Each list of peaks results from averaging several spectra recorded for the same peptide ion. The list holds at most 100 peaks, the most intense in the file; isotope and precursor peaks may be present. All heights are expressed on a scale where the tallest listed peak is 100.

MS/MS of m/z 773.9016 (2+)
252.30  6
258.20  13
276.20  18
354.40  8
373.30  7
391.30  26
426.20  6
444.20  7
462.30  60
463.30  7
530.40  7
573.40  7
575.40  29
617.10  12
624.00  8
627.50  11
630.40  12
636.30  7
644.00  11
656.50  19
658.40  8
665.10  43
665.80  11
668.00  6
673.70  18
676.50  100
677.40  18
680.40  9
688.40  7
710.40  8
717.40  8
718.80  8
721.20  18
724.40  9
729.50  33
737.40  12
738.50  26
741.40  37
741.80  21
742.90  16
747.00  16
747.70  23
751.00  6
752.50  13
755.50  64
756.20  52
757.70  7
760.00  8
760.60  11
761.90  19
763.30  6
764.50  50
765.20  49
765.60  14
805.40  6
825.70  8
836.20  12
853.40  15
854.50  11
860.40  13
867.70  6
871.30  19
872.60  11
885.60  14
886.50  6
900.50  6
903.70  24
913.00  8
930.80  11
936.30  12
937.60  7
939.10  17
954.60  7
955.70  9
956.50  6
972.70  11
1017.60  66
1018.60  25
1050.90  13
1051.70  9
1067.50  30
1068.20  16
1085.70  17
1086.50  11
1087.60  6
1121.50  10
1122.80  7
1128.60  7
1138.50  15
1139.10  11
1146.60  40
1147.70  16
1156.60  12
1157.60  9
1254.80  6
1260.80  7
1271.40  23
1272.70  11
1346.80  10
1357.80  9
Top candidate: LSSLENQVTIADEK
ID confidence: 99%
Calculated monoisotopic mass: 1545.7886 Da
Cleavages seen: 11 of 13
Source protein: Myosin type-2 heavy chain 2 (myo3, O14157)
Location: 904-917
Taxon: Schizosaccharomyces pombe
Order not fixed by the main ion series: Q7-V8, E13-K14
Explained peaks:
y2-H2O 258.20
y2 276.20
y3 391.30
y4-H2O 444.20
y4 462.30
y4 13C 463.30
b5 530.40
y5 575.40
y11²⁺ 630.40
y6-H2O 658.40
y12-H2O²⁺ 665.10
y6 676.50
y6 13C 677.40
y13²⁺ 717.40
precursor-H2O²⁺ 764.50
y8 903.70
b9-H2O 954.60
b9 972.70
y9 1017.60
y9 13C 1018.60
b10 1085.70
b10 13C 1086.50
y10-H2O 1128.60
y10 1146.60
y10 13C 1147.70
b11 1156.60
b11 13C 1157.60
b12-NH3 1254.80
y12 1346.80

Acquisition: The analysed material came from Schizosaccharomyces pombe. Fragmentation = CID. MS2 resolution: low (0.5 m/z tolerance).